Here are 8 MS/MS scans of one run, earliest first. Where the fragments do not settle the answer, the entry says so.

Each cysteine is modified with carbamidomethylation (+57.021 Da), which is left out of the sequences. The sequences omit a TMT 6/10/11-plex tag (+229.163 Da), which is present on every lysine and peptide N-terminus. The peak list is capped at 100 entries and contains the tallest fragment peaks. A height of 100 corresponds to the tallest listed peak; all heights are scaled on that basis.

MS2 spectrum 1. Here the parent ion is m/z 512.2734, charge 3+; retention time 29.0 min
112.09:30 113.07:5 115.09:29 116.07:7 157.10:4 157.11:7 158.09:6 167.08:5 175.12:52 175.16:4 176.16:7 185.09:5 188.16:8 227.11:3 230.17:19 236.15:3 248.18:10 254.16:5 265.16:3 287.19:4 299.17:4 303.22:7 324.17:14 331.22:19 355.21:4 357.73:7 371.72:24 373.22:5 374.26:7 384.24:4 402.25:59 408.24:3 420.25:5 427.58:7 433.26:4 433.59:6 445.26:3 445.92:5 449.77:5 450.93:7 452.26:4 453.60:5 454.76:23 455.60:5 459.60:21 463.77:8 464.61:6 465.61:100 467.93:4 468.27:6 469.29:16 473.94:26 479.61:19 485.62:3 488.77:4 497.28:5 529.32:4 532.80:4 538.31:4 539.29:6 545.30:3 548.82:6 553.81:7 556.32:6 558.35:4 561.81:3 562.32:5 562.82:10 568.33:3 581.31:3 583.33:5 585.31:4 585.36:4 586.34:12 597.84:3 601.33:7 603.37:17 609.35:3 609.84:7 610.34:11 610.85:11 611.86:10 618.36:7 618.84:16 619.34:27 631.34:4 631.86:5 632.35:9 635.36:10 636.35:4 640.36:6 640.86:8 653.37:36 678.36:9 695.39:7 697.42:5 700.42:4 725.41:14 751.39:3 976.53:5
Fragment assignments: 402.25 = b2, 175.12 = y1, 112.09 = imm R-NH3, 371.72 = b5++, 454.76 = b7-H3PO4++, 331.22 = b1, 230.17 = cleaved tag, 479.61 = precursor-H3PO4+++, 725.41 = b5-NH3, 586.34 = b4, 374.26 = a2, 695.39 = y6-H3PO4, 157.11 = y1-H2O, 303.22 = a1, 553.81 = b9-H3PO4++, 158.09 = y1-NH3, 631.86 = b10-H3PO4++, 420.25 = b6++, 384.24 = b2-H2O, 558.35 = a4, 355.21 = int. PTR, 529.32 = y4, 568.33 = b4-H2O, 265.16 = y4++
Call: TAPSRPS(+79.97)PTRR (95%)
Formula: C58[13C]4H109N21[15N]O21P; Protein: Nuclear receptor coactivator 5 (NCOA5, Q9HCD5); Organism: Homo sapiens; Measured neutral mass: 1533.798 Da; Termini: one end was not made by the enzyme

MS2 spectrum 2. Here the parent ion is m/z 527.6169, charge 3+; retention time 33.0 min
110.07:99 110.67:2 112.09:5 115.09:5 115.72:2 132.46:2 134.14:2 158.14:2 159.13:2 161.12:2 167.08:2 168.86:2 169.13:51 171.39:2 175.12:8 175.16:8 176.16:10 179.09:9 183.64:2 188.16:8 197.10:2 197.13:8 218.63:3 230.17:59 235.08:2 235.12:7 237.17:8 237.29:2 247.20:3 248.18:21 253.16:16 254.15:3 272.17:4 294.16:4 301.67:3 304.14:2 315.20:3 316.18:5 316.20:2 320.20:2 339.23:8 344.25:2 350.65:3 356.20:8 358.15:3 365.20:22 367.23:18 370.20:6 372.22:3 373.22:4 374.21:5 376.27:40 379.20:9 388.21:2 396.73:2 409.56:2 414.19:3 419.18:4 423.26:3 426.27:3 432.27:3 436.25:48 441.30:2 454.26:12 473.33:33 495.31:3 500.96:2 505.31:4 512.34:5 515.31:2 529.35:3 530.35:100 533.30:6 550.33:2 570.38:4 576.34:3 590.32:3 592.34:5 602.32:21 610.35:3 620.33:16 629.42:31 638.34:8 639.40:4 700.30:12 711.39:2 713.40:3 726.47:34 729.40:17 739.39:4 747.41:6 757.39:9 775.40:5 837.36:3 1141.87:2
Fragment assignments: 530.35 = y3, 110.07 = imm H, 230.17 = cleaved tag, 169.13 = int. PV-CO, 436.25 = b2-H3PO4, 376.27 = y1, 726.47 = y5, 473.33 = y2, 629.42 = y4, 367.23 = b1, 620.33 = b4-H3PO4, 700.30 = b4-H2O, 757.39 = b5-H3PO4, 379.20 = b5-H3PO4++, 197.13 = int. PV, 237.17 = y2++, 339.23 = a1, 235.12 = int. HP, 533.30 = b3-H3PO4, 512.34 = y3-H2O, 419.18 = b5-H2O++, 254.15 = int. PVG, 837.36 = b5-H2O, 218.63 = b2-H3PO4++, 350.65 = b4-H2O++, 432.27 = y6++
Call: HS(+79.97)PSHPVGPK (65%); HSPS(+79.97)HPVGPK (35%)
These differ only in where the modification sits.
Protein: Trinucleotide repeat-containing gene 6B protein (TNRC6B, Q9UPQ9); Organism: Homo sapiens; Measured neutral mass: 1579.829 Da

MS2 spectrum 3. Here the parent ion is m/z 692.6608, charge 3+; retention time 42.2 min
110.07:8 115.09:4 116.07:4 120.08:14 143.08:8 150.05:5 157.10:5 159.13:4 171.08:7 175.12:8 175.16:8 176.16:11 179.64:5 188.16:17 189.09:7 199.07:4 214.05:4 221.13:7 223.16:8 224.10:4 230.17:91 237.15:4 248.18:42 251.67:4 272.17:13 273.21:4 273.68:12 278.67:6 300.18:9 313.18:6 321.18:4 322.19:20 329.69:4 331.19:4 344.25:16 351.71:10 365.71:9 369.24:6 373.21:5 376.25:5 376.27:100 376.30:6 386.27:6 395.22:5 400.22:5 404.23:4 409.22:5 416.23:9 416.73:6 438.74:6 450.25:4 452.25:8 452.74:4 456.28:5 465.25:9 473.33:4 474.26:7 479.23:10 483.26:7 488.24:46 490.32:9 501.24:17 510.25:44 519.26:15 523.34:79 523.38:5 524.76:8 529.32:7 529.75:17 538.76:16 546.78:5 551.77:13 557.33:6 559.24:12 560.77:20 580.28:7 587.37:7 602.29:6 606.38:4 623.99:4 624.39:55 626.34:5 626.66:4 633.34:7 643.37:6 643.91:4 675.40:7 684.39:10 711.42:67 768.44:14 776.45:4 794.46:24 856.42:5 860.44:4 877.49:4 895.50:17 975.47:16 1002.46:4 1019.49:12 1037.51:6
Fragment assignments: 376.27 = y1, 230.17 = cleaved tag, 523.34 = y2, 711.42 = y4, 624.39 = y3, 510.25 = b8-H3PO4++, 794.46 = y5-CH4SO, 560.77 = b9-H3PO4++, 322.19 = b4-H3PO4++, 895.50 = y6-CH4SO, 120.08 = imm F, 559.24 = b8++, 1019.49 = b8-H3PO4, 365.71 = b5-H3PO4++, 386.27 = b1, 278.67 = b3-H3PO4++, 643.37 = b4-H3PO4, 409.22 = b6-H3PO4++, 456.28 = b2-NH3, 606.38 = y3-H2O, 452.74 = b7-H3PO4++, 237.15 = b2++
Call: RST(+79.97)SSSSDTM(+15.99)STFK (55%); RSTS(+79.97)SSSDTM(+15.99)STFK (30%); RSTSS(+79.97)SSDTM(+15.99)STFK (5%)
These differ only in where the modification sits.
Protein: SLIT-ROBO Rho GTPase-activating protein 1 (SRGAP1, Q7Z6B7); Organism: Homo sapiens; Measured neutral mass: 2074.961 Da

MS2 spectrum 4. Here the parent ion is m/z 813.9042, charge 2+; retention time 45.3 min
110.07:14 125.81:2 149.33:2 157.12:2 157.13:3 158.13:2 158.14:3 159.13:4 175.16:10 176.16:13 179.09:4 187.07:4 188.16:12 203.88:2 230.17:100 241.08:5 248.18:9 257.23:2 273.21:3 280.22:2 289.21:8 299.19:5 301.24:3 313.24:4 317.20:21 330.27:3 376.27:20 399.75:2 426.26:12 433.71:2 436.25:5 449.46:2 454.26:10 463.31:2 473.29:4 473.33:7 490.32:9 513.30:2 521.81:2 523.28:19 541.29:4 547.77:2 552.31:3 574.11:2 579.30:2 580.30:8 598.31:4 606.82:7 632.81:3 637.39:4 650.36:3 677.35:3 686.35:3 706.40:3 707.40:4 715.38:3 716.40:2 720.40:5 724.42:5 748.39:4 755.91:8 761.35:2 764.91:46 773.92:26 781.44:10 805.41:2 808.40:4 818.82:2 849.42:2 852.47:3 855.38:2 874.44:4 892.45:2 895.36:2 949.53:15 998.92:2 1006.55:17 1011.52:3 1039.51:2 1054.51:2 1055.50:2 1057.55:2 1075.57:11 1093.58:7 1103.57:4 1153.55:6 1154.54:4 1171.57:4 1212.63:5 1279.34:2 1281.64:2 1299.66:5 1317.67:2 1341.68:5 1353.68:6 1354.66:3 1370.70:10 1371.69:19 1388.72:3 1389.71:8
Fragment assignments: 230.17 = cleaved tag, 764.91 = precursor-H3PO4++, 317.20 = b1, 376.27 = y1, 523.28 = b3-H3PO4, 1006.55 = y8, 949.53 = y7, 110.07 = imm H, 426.26 = a2, 1075.57 = y9-H3PO4, 781.44 = y5, 454.26 = b2, 490.32 = y2, 580.30 = b4-H3PO4, 289.21 = a1, 606.82 = y10-H3PO4++, 1153.55 = b10-H3PO4, 724.42 = y4, 1212.63 = y10-H3PO4, 436.25 = b2-H2O, 473.29 = y2-NH3, 707.40 = y4-NH3, 637.39 = y3, 748.39 = b6-H3PO4, 677.35 = b5-H3PO4, 852.47 = y6, 1039.51 = b9-H3PO4, 805.41 = b7-H3PO4, 892.45 = b8-H3PO4
Call: SHS(+79.97)GPAGSFNK (99%)
Formula: C62[13C]8H110N17[15N]2O23P; Protein: ERBB receptor feedback inhibitor 1 (ERRFI1, Q9UJM3); Organism: Homo sapiens; Measured neutral mass: 1625.794 Da

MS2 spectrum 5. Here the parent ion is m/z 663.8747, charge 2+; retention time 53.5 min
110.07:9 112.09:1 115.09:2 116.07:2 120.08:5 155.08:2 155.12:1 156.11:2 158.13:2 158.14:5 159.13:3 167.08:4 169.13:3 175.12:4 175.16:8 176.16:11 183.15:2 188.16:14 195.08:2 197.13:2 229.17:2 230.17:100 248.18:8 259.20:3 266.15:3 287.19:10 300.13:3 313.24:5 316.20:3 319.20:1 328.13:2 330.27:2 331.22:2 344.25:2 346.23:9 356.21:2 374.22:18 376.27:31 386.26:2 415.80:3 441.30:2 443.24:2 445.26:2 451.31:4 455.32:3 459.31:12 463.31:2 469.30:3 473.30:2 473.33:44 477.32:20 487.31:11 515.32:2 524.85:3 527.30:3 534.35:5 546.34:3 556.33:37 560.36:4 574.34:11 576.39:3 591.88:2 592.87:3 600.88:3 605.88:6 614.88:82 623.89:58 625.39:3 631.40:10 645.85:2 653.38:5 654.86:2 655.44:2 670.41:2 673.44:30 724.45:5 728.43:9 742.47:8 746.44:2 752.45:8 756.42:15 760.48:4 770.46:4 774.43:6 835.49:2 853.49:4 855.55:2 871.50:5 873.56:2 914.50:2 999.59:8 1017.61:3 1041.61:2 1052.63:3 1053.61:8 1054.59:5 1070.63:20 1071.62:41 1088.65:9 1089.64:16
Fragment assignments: 230.17 = cleaved tag, 614.88 = precursor-H3PO4++, 556.33 = b4-H3PO4, 376.27 = y1, 673.44 = y4, 477.32 = y2, 374.22 = b2, 459.31 = a3, 487.31 = b3, 287.19 = b1, 346.23 = a2, 742.47 = y5-H3PO4, 752.45 = b6-H3PO4, 653.38 = b5-H3PO4, 853.49 = b7-H3PO4, 259.20 = a1, 576.39 = y3, 469.30 = b3-H2O, 655.44 = y4-H2O, 855.55 = y6-H3PO4, 356.21 = b2-H2O, 654.86 = precursor-H2O++
Call: GSLS(+79.97)PVTK (99%)
Formula: C50[13C]8H102N11[15N]2O19P; Protein: Glutamate receptor-interacting protein 1 (GRIP1, Q9Y3R0); Organism: Homo sapiens; Measured neutral mass: 1325.735 Da

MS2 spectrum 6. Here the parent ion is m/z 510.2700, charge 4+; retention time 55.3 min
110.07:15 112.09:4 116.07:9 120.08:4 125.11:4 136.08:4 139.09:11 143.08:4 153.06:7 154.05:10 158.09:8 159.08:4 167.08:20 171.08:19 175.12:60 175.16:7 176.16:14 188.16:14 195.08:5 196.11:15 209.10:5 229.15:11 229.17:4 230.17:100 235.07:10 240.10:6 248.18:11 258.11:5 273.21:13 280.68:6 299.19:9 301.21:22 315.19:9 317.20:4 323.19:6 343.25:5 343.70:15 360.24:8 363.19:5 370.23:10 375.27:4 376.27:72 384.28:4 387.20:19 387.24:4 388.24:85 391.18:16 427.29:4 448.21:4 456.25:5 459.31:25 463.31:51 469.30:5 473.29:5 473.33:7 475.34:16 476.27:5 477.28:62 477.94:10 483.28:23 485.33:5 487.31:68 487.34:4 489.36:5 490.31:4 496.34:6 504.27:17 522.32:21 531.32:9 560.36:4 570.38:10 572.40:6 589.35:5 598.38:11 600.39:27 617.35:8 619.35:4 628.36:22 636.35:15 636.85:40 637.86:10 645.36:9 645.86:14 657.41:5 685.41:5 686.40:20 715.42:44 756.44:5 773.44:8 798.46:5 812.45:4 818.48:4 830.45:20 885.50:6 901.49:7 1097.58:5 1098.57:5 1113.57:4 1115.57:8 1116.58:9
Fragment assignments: 230.17 = cleaved tag, 388.24 = b2, 376.27 = y1, 487.31 = b3, 463.31 = y2, 715.42 = b5, 600.39 = b4, 459.31 = a3, 301.21 = b1, 686.40 = y5, 830.45 = y7, 343.70 = y5++, 273.21 = a1, 370.23 = b2-H2O, 315.19 = y4++, 360.24 = a2, 773.44 = y6, 901.49 = y8, 572.40 = a4, 280.68 = y3++, 469.30 = b3-H2O, 798.46 = b6-H2O, 812.45 = y7-H2O, 560.36 = y3
Call: ASVLDTSM(+15.99)SAGSGS(-18.01)PSK (90%)
Formula: C79[13C]8H146N20[15N]2O31S; Protein: LIM and calponin homology domains-containing protein 1 (LIMCH1, Q9UPQ0); Organism: Homo sapiens; Measured neutral mass: 2037.051 Da

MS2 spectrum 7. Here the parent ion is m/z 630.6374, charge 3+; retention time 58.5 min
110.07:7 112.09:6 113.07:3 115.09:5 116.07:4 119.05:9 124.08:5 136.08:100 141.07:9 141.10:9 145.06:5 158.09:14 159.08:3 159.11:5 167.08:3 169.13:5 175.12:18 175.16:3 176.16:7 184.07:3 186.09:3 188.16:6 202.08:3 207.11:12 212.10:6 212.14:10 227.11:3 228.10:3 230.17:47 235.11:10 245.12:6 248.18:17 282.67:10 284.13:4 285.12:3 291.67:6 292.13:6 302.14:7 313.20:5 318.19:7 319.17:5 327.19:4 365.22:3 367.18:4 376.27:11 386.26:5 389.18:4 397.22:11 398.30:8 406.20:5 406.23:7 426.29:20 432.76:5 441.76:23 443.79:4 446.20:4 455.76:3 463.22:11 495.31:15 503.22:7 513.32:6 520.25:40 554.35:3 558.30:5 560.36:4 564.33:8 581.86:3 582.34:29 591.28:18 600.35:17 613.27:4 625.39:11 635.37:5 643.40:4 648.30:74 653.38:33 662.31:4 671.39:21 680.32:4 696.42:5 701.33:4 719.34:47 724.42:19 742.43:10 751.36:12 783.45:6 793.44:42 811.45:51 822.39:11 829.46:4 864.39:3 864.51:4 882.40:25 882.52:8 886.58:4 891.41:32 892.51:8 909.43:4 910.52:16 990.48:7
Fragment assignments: 136.08 = imm Y, 648.30 = y8, 811.45 = b7-H3PO4, 230.17 = cleaved tag, 719.34 = y9, 520.25 = y6, 653.38 = b5-H3PO4, 891.41 = b7-H2O, 582.34 = b4-H3PO4, 882.40 = y10, 426.29 = b2, 724.42 = b6-H3PO4, 175.12 = y1, 591.28 = y7, 910.52 = b8-H3PO4, 495.31 = b3-H3PO4, 158.09 = y1-NH3, 207.11 = int. YA-CO, 751.36 = b5, 822.39 = b6, 463.22 = y5, 235.11 = int. YA, 141.07 = int. SA-H2O, 398.30 = a2, 302.14 = y3-NH3, 990.48 = b8-H2O, 503.22 = y6-NH3, 292.13 = int. YAG, 245.12 = y2-NH3, 112.09 = imm R-NH3, 319.17 = y3, 406.20 = y4, 145.06 = int. GS, 680.32 = b4, 701.33 = y9-H2O, 662.31 = b4-H2O, 909.43 = b7, 446.20 = y5-NH3, 389.18 = y4-NH3, 159.08 = int. SA, 202.08 = int. GGS, 186.09 = int. GAG, 184.07 = int. GGS-H2O, 864.39 = y10-H2O
Call: PVS(+79.97)SAASVYAGAGGSGSR (55%); PVSS(+79.97)AASVYAGAGGSGSR (45%)
These differ only in where the modification sits.
Protein: Keratin, type I cytoskeletal 18 (KRT18, P05783); Organism: Homo sapiens; Measured neutral mass: 1888.890 Da

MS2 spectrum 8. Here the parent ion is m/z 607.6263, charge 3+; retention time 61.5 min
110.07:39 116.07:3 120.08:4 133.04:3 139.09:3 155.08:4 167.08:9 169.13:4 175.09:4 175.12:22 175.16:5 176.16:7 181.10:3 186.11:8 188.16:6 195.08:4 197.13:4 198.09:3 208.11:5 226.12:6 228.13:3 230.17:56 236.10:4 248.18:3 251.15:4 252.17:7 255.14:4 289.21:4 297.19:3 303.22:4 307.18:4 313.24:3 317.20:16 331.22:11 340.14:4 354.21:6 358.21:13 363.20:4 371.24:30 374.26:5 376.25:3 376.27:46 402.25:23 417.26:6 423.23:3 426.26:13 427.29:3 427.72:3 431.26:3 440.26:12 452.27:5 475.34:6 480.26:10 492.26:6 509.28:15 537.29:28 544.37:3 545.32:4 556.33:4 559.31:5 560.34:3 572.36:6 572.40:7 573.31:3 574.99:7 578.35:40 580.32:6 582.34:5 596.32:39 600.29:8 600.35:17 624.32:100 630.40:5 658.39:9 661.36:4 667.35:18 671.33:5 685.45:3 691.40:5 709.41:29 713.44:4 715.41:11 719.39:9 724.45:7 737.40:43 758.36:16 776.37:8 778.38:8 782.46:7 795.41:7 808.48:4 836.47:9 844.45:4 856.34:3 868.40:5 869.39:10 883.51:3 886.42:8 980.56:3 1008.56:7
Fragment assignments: 624.32 = b4, 230.17 = cleaved tag, 737.40 = b5, 596.32 = a4, 371.24 = y3, 709.41 = a5, 537.29 = b3, 175.12 = y1, 317.20 = b1, 758.36 = y7-H3PO4, 440.26 = y4-H3PO4, 480.26 = b2, 719.39 = b5-H2O, 836.47 = b6, 886.42 = y8-H3PO4, 600.29 = y5-H3PO4, 354.21 = y3-NH3, 671.33 = y6-H3PO4, 452.27 = a2, 289.21 = a1, 808.48 = a6, 856.34 = y7, 133.04 = imm C(cam)
Call: SYGSLVQSACS(+79.97)PVR via the M+1 peak (95%)
Formula: C71[13C]4H124N20[15N]O27PS; Protein: LysM and putative peptidoglycan-binding domain-containing protein 1 (LYSMD1, Q96S90); Organism: Homo sapiens; Measured neutral mass: 1819.857 Da (M+1 peak)

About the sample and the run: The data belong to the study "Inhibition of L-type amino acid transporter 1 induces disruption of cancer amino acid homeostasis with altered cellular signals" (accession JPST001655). Sample origin: Homo sapiens. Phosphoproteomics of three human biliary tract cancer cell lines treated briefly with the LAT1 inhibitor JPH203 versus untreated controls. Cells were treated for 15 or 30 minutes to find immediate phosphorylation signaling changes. Proteins were cut into peptides with trypsin. The mass spectrometer was Q Exactive.